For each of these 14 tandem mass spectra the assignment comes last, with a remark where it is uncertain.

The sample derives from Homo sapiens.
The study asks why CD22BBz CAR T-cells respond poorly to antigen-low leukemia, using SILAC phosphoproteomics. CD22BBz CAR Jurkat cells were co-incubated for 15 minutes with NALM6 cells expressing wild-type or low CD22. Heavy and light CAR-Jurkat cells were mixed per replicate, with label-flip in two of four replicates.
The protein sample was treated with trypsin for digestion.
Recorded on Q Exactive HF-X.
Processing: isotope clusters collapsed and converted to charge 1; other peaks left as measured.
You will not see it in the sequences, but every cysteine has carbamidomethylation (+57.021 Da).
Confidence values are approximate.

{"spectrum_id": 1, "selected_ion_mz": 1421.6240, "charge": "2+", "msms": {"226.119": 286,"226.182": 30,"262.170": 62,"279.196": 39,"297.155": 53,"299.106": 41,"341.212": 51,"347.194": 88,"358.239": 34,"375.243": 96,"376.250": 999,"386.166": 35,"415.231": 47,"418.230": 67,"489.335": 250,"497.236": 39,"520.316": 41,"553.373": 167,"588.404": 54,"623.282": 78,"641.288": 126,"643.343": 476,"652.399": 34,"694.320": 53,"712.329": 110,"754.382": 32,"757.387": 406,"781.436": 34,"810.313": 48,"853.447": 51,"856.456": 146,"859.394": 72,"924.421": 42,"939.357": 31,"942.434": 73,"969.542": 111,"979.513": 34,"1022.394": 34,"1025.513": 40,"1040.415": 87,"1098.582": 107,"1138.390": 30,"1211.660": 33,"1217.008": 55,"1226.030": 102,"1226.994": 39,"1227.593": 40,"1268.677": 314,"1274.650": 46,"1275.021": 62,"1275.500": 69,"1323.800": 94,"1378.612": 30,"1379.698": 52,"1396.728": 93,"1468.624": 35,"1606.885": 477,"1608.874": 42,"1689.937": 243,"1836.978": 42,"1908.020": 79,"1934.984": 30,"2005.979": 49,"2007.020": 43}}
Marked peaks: 226.119 = int PQ | 297.155 = int PQA | 347.194 = y3+ | 386.166 = b5-H3PO4+ | 418.230 = y4+ | 497.236 = int PQAAE | 643.343 = y6+ | 757.387 = y7+ | 810.313 = b9-H3PO4+ | 856.456 = y8+ | 969.542 = y9+ | 1098.582 = y10+ | 1138.390 = b11-H3PO4+ | 1211.660 = y11+ | 1268.677 = y12+ | 1396.728 = y13+ | 1606.885 = y15+ | 1689.937 = y16-H3PO4+ | 1836.978 = y17-H3PO4+ | 1908.020 = y18-H3PO4+ | 1934.984 = y17+ | 2005.979 = y18+
Best match: S(ph)SGTAS(ph)SVAFT(ph)PLQGLEIVNPQAAEK - 40% / S(ph)SGTASS(ph)VAFT(ph)PLQGLEIVNPQAAEK - 20% / SS(ph)GTAS(ph)SVAFT(ph)PLQGLEIVNPQAAEK - 5% / S(ph)S(ph)GTASSVAFT(ph)PLQGLEIVNPQAAEK - 5%
The fragments leave the site open.
Precursor neutral mass: 2841.233 Da

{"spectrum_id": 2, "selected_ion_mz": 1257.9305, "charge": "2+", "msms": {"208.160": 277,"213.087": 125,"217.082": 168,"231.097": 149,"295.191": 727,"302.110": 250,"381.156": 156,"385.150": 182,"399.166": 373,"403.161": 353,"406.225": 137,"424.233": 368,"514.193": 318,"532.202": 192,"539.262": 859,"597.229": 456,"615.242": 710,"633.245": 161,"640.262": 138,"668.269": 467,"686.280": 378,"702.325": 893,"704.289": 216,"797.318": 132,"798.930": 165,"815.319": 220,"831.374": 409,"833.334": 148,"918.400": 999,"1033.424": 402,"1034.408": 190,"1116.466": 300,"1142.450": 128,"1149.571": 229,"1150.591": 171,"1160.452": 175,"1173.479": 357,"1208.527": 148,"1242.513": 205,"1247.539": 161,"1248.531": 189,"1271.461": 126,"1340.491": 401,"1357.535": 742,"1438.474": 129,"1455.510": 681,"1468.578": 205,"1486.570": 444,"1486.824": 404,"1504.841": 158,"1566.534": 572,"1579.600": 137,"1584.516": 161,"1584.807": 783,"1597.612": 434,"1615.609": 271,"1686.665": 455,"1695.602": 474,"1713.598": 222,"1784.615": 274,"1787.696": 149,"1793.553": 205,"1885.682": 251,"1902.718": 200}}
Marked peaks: 208.160 = y2+ | 213.087 = b2-H2O+ | 217.082 = int DT | 231.097 = b2+ | 295.191 = y3+ | 385.150 = int TWD-H2O | 399.166 = b3-H2O+ | 403.161 = int TWD | 406.225 = y4-H2O+ | 424.233 = y4+ | 514.193 = b4-H2O+ | 532.202 = b4+ | 539.262 = y5+ | 615.242 = b5-H2O+ | 633.245 = b5+ | 686.280 = b6-H2O+ | 702.325 = y6+ | 704.289 = b6+ | 815.319 = b7-H2O+ | 831.374 = y7+ | 833.334 = b7+ | 918.400 = y8+ | 1033.424 = y9+ | 1116.466 = y10-H3PO4+ | 1173.479 = y11-H3PO4+ | 1271.461 = y11+ | 1340.491 = y12-H3PO4+ | 1438.474 = y12+ | 1455.510 = y13-H3PO4+ | 1713.598 = y15-H3PO4+ | 1784.615 = y16-H3PO4+ | 1793.553 = y15-H2O+ | 1885.682 = y17-H3PO4+
Best match: ETWDTAEEDS(ph)GT(ph)DSEYDESGK(+4) - 99%
Intensity explained: 57%
Backbone bonds with an ion: 15 of 20
Precursor neutral mass: 2513.846 Da

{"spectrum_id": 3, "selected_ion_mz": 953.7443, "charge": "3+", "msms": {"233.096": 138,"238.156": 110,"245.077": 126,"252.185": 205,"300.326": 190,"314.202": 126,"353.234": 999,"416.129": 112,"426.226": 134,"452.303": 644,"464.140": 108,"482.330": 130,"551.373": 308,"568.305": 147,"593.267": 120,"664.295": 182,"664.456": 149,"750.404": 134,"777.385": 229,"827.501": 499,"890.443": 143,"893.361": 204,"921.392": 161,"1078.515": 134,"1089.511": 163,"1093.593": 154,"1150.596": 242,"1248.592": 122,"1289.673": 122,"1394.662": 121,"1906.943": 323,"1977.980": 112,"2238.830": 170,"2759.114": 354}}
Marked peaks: 233.096 = int TM | 245.077 = int ED | 252.185 = y2+ | 353.234 = y3+ | 452.303 = y4+ | 551.373 = y5+ | 664.456 = y6+ | 893.361 = b8+ | 1093.593 = y10-H3PO4+ | 1150.596 = y11-H3PO4+ | 1248.592 = y11+ | 1394.662 = y13-H3PO4+
Best match: ASS(ph)PVEELLTMEDEGNS(ph)DMLVVTTK(+4) - 70% / AS(ph)SPVEELLTMEDEGNS(ph)DMLVVTTK(+4) - 20%
The fragments leave the site open.
Precursor neutral mass: 2858.211 Da

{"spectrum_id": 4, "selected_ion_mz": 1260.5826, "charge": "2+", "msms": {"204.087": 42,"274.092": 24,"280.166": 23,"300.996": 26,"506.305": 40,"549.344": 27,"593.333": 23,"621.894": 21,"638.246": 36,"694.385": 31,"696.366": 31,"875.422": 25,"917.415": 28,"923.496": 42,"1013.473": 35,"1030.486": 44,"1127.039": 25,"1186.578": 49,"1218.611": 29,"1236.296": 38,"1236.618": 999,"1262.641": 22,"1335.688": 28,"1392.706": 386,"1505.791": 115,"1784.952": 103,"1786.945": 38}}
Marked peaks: 506.305 = y4+ | 593.333 = y5+ | 638.246 = b6+ | 694.385 = y6+ | 923.496 = y8+ | 1030.486 = b10-H3PO4+ | 1186.578 = b12-H3PO4+ | 1218.611 = y11-H2O+ | 1236.618 = y11+ | 1335.688 = y12+ | 1392.706 = y13+ | 1505.791 = y14+ | 1784.952 = y17-H3PO4+
Best match: SFNSDSPS(ph)IIGVPSETQTSPVER(+6) - 80%
Precursor neutral mass: 2519.151 Da

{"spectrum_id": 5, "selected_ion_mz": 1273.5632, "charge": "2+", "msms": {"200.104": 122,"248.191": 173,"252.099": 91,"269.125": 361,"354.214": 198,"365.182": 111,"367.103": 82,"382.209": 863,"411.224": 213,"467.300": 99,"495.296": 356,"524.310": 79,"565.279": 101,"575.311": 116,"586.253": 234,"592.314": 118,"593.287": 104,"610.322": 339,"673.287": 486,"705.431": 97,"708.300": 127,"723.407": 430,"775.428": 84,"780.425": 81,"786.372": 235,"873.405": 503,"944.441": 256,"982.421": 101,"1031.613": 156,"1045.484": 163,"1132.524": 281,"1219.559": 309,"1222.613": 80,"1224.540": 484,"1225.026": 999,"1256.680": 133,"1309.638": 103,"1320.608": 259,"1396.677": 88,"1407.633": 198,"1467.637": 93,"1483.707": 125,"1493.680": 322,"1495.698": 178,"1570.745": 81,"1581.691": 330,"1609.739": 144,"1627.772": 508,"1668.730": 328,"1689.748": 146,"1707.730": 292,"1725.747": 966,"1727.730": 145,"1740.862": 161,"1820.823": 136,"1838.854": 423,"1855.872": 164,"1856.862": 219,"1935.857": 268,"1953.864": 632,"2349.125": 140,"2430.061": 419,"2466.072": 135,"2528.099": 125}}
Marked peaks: 200.104 = b2+ | 248.191 = y2+ | 269.125 = b3-H3PO4+ | 367.103 = b3+ | 382.209 = b4-H3PO4+ | 495.296 = b5-H3PO4+ | 575.311 = y6-H3PO4+ | 586.253 = y5+ | 610.322 = b6-H3PO4+ | 673.287 = y6+ | 708.300 = b6+ | 723.407 = b7-H3PO4+ | 775.428 = y8-H3PO4+ | 780.425 = b8-H3PO4+ | 786.372 = y7+ | 873.405 = y8+ | 944.441 = y9+ | 1045.484 = y10+ | 1132.524 = y11+ | 1219.559 = y12+ | 1222.613 = y13-H3PO4+ | 1309.638 = y14-H3PO4+ | 1320.608 = y13+ | 1396.677 = y15-H3PO4+ | 1407.633 = y14+ | 1483.707 = y16-H3PO4+ | 1570.745 = y17-H3PO4+ | 1581.691 = y16+ | 1627.772 = y18-H3PO4+ | 1668.730 = y17+ | 1707.730 = y18-H2O+ | 1725.747 = y18+ | 1740.862 = y19-H3PO4+ | 1820.823 = y19-H2O+ | 1838.854 = y19+ | 1855.872 = y20-H3PO4+ | 1856.862 = y20-H3PO4+ M+1 | 1935.857 = y20-H2O+ | 1953.864 = y20+
Best match: AQS(ph)LIDLGSSSSTSSTASLSGNS(ph)PK(+4) - 99%
Intensity explained: 69%
Backbone bonds with an ion: 18 of 24
Precursor neutral mass: 2545.112 Da

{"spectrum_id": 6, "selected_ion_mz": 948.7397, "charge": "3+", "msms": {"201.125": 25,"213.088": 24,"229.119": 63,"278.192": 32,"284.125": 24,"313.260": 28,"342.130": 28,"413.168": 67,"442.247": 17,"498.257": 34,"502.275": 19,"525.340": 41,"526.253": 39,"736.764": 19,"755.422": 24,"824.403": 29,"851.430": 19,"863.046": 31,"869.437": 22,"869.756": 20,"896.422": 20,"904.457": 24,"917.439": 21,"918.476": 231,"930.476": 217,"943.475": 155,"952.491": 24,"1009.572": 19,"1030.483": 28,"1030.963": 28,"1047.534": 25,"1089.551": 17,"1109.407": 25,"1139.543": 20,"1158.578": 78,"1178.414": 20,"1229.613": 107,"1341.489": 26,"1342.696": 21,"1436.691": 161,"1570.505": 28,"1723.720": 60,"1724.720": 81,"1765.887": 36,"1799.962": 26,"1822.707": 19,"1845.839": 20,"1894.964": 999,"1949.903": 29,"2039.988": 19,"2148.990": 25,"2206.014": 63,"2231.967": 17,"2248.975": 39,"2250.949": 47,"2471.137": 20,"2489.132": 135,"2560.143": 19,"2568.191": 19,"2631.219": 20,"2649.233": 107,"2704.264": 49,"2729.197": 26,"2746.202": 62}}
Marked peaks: 863.046 = y23+++ | 952.491 = y8+ | 1089.551 = y9+ | 1436.691 = y12+ | 1845.839 = y15+ | 1949.903 = y17-H3PO4+ | 2148.990 = y19-H3PO4+ | 2206.014 = y20-H3PO4+ | 2250.949 = b22-H3PO4+ | 2489.132 = y23-H3PO4+ | 2560.143 = y24-H3PO4+
Best match: ADAPDAGAQSDS(ph)ELPSYHQNDVSLDR(+6) - 50% / ADAPDAGAQS(ph)DSELPSYHQNDVSLDR(+6) - 40%
The fragments leave the site open.
Precursor neutral mass: 2843.197 Da

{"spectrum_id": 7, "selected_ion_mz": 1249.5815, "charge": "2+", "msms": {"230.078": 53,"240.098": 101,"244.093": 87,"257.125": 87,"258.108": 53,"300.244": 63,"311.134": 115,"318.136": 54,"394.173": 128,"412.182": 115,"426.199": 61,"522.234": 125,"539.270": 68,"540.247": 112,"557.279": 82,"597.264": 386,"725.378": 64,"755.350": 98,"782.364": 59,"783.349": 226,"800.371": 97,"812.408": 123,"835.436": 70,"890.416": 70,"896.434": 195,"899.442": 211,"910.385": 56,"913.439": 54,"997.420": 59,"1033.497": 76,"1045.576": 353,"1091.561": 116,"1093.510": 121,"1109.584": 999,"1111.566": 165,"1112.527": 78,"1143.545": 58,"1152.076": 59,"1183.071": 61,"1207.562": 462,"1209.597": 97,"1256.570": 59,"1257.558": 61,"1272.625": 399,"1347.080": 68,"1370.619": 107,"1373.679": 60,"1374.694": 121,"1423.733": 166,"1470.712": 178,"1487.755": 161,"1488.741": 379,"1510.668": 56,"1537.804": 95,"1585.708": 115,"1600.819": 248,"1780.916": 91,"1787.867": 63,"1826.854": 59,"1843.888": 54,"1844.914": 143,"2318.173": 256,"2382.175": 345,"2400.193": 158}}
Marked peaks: 240.098 = b2-NH3+ | 257.125 = b2+ | 311.134 = b3-NH3+ | 318.136 = y2+ | 412.182 = b4-NH3+ | 540.247 = b5-NH3+ | 597.264 = b6-NH3+ | 725.378 = y7-H3PO4+ | 782.364 = b7-H2O+ | 783.349 = b7-NH3+ | 800.371 = b7+ | 812.408 = y8-H3PO4+ | 896.434 = b8-NH3+ | 899.442 = y9-H3PO4+ | 910.385 = y8+ | 913.439 = b8+ | 997.420 = y9+ | 1109.584 = y11-H3PO4+ | 1112.527 = y20-H2O++ | 1207.562 = y11+ | 1272.625 = y12-H3PO4+ | 1370.619 = y12+ | 1373.679 = y13-H3PO4+ | 1487.755 = y14-H3PO4+ | 1585.708 = y14+ | 1600.819 = y15-H3PO4+
Best match: QQATQGWINTYPLSSGM(ox)STIS(ph)K(+4) - 90%
Intensity explained: 52%
Backbone bonds with an ion: 8 of 21
Precursor neutral mass: 2497.148 Da

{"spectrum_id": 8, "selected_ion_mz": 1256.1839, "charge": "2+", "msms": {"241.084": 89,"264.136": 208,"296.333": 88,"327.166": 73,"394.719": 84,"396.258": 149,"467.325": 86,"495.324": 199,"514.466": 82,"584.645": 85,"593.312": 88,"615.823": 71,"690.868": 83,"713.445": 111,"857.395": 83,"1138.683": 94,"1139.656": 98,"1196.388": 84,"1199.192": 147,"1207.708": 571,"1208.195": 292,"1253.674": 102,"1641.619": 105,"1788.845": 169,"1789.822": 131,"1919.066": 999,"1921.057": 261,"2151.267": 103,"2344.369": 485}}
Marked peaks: 264.136 = b3-H3PO4+ | 396.258 = b4-H3PO4+ | 495.324 = b5-H3PO4+ | 713.445 = y6+ | 1138.683 = y11+ | 1253.674 = y12+ | 1919.066 = y18+ | 2344.369 = y22+
Best match: S(ph)PPK(+4)VPIVIQDDSLPAGPPPQIR(+6) - 90%
Intensity explained: 45%
Backbone bonds with an ion: 5 of 22
Precursor neutral mass: 2510.353 Da

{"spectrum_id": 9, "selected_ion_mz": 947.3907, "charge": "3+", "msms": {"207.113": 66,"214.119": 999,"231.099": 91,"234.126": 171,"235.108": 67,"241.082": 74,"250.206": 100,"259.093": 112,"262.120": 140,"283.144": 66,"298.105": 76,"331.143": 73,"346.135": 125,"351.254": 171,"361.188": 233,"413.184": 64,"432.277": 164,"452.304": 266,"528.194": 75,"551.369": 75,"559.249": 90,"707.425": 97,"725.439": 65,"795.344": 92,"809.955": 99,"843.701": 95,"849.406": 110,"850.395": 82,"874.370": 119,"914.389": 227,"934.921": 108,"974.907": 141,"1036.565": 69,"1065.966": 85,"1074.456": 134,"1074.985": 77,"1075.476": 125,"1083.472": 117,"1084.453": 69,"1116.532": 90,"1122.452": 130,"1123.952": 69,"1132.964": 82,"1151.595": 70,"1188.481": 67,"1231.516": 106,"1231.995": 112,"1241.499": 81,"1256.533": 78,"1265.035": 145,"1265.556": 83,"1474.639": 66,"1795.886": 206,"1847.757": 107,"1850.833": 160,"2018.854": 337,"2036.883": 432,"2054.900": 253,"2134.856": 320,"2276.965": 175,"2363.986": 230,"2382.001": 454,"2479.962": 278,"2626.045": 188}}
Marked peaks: 207.113 = int FS-CO | 214.119 = b2+ | 231.099 = int ET | 234.126 = int NF-CO | 235.108 = int FS | 241.082 = int EE-H2O | 250.206 = y2+ | 259.093 = int EE | 262.120 = int NF | 351.254 = y3+ | 361.188 = b3+ | 452.304 = y4+ | 551.369 = y5+ | 559.249 = b5-H2O+ | 707.425 = y7-H2O+ | 725.439 = y7+ | 795.344 = y14++ | 874.370 = b8-H2O+ | 974.907 = y17++ | 1083.472 = y20-H3PO4++ | 1116.532 = y10+ | 1122.452 = b10+ | 1123.952 = y20-NH3++ | 1188.481 = y21-NH3++ | 1231.995 = y22-NH3++ | 1265.035 = y23-H3PO4++ | 1474.639 = y13+ | 1847.757 = y16+ | 1850.833 = y17-H3PO4+ | 2036.883 = y19-H3PO4+ | 2134.856 = y19+ | 2382.001 = y22-H3PO4+ | 2479.962 = y22+
Best match: VNFSEEGETEEDDQDS(ph)SHSSVTTVK(+4) - 50% / VNFSEEGETEEDDQDSS(ph)HSSVTTVK(+4) - 30% / VNFSEEGETEEDDQDSSHS(ph)SVTTVK(+4) - 5% / VNFSEEGET(ph)EEDDQDSSHSSVTTVK(+4) - 5%
The fragments leave the site open.
Precursor neutral mass: 2839.150 Da

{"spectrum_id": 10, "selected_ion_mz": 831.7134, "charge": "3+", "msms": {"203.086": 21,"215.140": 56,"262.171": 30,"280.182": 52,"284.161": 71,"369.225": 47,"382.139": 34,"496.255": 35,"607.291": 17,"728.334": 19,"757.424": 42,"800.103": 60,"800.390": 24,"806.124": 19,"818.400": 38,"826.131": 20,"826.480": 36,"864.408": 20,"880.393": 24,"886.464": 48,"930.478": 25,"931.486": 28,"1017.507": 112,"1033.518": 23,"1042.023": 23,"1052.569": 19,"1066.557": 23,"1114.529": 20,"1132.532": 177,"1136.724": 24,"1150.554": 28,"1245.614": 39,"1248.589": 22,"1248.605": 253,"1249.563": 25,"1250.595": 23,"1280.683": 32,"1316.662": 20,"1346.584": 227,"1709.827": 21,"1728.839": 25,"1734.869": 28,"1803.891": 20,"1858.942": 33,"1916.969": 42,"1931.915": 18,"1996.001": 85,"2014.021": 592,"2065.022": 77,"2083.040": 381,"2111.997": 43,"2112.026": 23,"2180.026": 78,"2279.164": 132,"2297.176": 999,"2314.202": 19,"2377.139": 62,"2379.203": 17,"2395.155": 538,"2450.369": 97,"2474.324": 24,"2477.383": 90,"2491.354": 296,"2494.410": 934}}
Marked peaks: 215.140 = b2+ | 262.171 = y2-H2O+ | 280.182 = y2+ | 284.161 = b3-H3PO4+ | 382.139 = b3+ | 496.255 = y4+ | 607.291 = y5-H2O+ | 757.424 = y6+ | 864.408 = y15-H3PO4++ | 886.464 = y7+ | 930.478 = y16-H3PO4++ | 1017.507 = y8+ | 1114.529 = y9-H2O+ | 1132.532 = y9+ | 1150.554 = b11-H3PO4+ | 1245.614 = y10+ | 1316.662 = y11+ | 1916.969 = y17-H3PO4+ | 2014.021 = y18-H3PO4+ | 2111.997 = y18+
Best match: TLS(ph)PGK(+4)ENVS(ph)ALDMEK(+4)ESEEK(+4) - 95%
Intensity explained: 23%
Backbone bonds with an ion: 10 of 20
Precursor neutral mass: 2492.118 Da

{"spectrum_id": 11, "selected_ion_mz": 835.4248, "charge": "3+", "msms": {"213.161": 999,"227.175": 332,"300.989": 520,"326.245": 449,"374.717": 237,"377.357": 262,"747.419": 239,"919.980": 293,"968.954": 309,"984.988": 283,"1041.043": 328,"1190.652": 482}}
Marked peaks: 213.161 = b2+ | 227.175 = int LL | 326.245 = b3+ | 747.419 = y6+ | 919.980 = y16-H3PO4++ | 968.954 = y16++ | 1041.043 = y18-H3PO4++ | 1190.652 = y10-H3PO4+
Best match: VLLIESLATM(ox)EPDS(ph)R(+6)PELQEK(+4) - 85%
Intensity explained: 72%
Backbone bonds with an ion: 4 of 20
Precursor neutral mass: 2503.253 Da

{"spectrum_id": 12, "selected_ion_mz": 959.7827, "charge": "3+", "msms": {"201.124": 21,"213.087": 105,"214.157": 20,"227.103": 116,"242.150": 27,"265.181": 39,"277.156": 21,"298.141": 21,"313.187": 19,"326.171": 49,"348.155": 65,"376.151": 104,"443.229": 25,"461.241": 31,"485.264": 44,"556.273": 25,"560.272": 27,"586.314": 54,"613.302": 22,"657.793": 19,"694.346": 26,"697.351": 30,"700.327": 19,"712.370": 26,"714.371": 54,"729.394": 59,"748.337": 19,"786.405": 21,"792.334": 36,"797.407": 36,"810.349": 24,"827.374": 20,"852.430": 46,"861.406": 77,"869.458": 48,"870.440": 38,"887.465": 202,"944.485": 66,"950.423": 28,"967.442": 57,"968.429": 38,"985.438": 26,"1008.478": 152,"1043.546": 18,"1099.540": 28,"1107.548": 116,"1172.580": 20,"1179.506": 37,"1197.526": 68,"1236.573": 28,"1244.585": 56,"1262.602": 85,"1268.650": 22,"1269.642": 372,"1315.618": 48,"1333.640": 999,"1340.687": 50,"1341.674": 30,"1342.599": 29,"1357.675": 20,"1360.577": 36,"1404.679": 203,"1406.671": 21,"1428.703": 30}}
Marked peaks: 201.124 = int TV | 213.087 = int PD | 214.157 = a2+ | 227.103 = int PE | 242.150 = b2+ | 265.181 = y2+ | 277.156 = int YI | 298.141 = int APE | 313.187 = b3+ | 326.171 = int PEV | 376.151 = int PDY | 443.229 = b4-NH3+ | 485.264 = y4+ | 560.272 = int PDYIA | 586.314 = y5+ | 697.351 = y6-NH3+ | 714.371 = y6+ | 729.394 = b7-H3PO4+ | 748.337 = int PEVFM(ox)Q | 797.407 = y7-CH4SO+ | 810.349 = b7-NH3+ | 827.374 = b7+ | 861.406 = y7+ | 887.465 = b9-H3PO4+ | 985.438 = b9+ | 1008.478 = y8+ | 1043.546 = y9-CH4SO+ | 1099.540 = b11-H3PO4+ | 1107.548 = y9+ | 1179.506 = b11-H2O+ | 1197.526 = b11+ | 1262.602 = b12-H3PO4+ | 1269.642 = y11-CH4SO+ | 1315.618 = y11-H2O+ | 1333.640 = y11+ | 1340.687 = y12-CH4SO+ | 1360.577 = b12+ | 1404.679 = y12+
Best match: QLAFS(ph)TVGTPDYIAPEVFM(ox)QTGYNK(+4) - 80% / QLAFST(ph)VGTPDYIAPEVFM(ox)QTGYNK(+4) - 20%
The fragments leave the site open.
Precursor neutral mass: 2876.326 Da

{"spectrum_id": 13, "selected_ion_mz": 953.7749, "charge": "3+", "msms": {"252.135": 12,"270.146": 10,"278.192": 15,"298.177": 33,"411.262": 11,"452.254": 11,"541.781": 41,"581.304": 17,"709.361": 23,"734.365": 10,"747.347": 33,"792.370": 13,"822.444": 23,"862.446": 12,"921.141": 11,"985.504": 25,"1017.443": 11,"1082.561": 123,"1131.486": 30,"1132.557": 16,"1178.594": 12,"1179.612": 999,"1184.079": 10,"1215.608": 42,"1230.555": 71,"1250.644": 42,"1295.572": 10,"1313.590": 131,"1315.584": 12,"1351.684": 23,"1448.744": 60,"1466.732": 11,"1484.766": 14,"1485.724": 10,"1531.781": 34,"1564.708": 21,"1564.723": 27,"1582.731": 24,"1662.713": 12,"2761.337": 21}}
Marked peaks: 252.135 = int PTA-H2O | 270.146 = int PTA | 278.192 = y2+ | 298.177 = b3+ | 411.262 = b4+ | 452.254 = y4+ | 541.781 = y9++ | 581.304 = y5+ | 709.361 = y6+ | 822.444 = y7+ | 862.446 = b9-H3PO4+ | 985.504 = y8+ | 1017.443 = b10+ | 1082.561 = y9+ | 1131.486 = b11+ | 1179.612 = y10+ | 1230.555 = b12+ | 1250.644 = y11+ | 1313.590 = b13-H3PO4+ | 1351.684 = y12+ | 1448.744 = y13+ | 1531.781 = y14-H3PO4+ | 1582.731 = b16-H3PO4+ | 1662.713 = b16-H2O+
Best match: SPLLS(ph)ASHSGNVT(ph)PTAPPYLQESSPR(+6) - 50% / SPLLSAS(ph)HSGNVT(ph)PTAPPYLQESSPR(+6) - 30% / SPLLSASHS(ph)GNVT(ph)PTAPPYLQESSPR(+6) - 15%
The fragments leave the site open.
Precursor neutral mass: 2858.303 Da

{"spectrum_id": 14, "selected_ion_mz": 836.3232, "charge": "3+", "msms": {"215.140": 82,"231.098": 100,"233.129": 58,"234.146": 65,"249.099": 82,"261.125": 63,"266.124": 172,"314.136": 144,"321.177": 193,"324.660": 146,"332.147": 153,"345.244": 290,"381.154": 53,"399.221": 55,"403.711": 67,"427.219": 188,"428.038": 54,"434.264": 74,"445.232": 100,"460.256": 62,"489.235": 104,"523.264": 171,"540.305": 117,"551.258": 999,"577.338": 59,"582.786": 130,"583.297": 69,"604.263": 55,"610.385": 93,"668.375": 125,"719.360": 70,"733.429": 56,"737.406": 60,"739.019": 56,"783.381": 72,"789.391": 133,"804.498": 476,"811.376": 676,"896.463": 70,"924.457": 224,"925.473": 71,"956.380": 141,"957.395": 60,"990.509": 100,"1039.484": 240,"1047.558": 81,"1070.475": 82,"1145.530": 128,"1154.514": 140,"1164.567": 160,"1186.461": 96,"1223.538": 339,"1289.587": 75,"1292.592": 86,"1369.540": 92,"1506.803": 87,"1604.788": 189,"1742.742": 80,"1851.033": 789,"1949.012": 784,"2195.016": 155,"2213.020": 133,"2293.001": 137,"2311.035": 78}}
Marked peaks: 234.146 = y2+ | 249.099 = b2-NH3+ | 266.124 = b2+ | 321.177 = y3+ | 324.660 = b6++ | 381.154 = b3+ | 434.264 = y4+ | 489.235 = int PYID | 523.264 = a5+ | 551.258 = b5+ | 604.263 = int PYIDD | 668.375 = y6+ | 737.406 = y7-H3PO4+ | 783.381 = a7+ | 811.376 = b7+ | 896.463 = a8+ | 924.457 = b8+ | 1039.484 = b9+ | 1154.514 = b10+ | 1186.461 = y10+ | 1223.538 = b11-H3PO4+
Best match: HQDGLPYIDDS(ph)PSS(ph)S(ph)PHLSSK - 50% / HQDGLPYIDDS(ph)PS(ph)SS(ph)PHLSSK - 45%
The fragments leave the site open.
Precursor neutral mass: 2505.948 Da